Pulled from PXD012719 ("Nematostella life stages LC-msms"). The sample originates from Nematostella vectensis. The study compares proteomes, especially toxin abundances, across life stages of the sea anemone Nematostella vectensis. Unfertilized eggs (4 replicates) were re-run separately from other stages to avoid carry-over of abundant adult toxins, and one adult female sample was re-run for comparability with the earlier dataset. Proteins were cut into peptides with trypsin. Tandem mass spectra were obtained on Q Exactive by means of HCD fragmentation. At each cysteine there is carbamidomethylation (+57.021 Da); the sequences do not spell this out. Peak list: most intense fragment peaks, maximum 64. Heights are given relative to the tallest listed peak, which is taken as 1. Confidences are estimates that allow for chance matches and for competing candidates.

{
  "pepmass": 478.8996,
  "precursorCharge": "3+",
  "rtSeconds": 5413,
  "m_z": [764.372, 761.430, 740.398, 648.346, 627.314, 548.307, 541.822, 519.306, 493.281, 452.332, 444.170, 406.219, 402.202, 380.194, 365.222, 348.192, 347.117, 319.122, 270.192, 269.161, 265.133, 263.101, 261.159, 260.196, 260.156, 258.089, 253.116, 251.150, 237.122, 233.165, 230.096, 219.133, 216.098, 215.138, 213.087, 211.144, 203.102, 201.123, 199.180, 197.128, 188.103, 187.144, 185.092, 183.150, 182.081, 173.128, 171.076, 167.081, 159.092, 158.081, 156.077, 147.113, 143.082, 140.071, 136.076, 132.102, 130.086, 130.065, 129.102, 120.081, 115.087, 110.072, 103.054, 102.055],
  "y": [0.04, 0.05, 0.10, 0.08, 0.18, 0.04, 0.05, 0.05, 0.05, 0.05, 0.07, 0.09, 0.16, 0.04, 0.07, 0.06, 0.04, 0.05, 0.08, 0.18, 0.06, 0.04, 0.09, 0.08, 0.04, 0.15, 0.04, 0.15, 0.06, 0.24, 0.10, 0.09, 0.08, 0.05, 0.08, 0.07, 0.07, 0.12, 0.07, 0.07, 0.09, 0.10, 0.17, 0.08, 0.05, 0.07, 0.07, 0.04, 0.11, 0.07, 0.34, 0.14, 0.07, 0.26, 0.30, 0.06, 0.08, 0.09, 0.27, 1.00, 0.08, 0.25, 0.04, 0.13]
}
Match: ETPCWIEIHLH
P(correct): 99%
Elemental formula: C65H95N17O18S | Calculated mass: 1433.6762 Da | Precursor mass error: +0.6 ppm | Explained intensity: 26% | Bonds covered: 7 of 10 | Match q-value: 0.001 | Protein: Mothers against decapentaplegic homolog (NEMVEDRAFT_v1g248037, A7SY32) | Residues: 368-378 | Peptide ends: one end was not made by the enzyme | Residues whose order the peaks leave open: E1-T2, P3-W5
Fragment annotation:
102.055 a1
110.072 imm. H
156.077 y1
159.092 imm. W
203.102 a2
213.087 b2-H2O
251.150 y2-H2O
260.156 y4++
269.161 y2
380.194 internal EIH
402.202 y9+++
406.219 y3
444.170 internal PCW
519.306 y4
648.346 y5
761.430 y6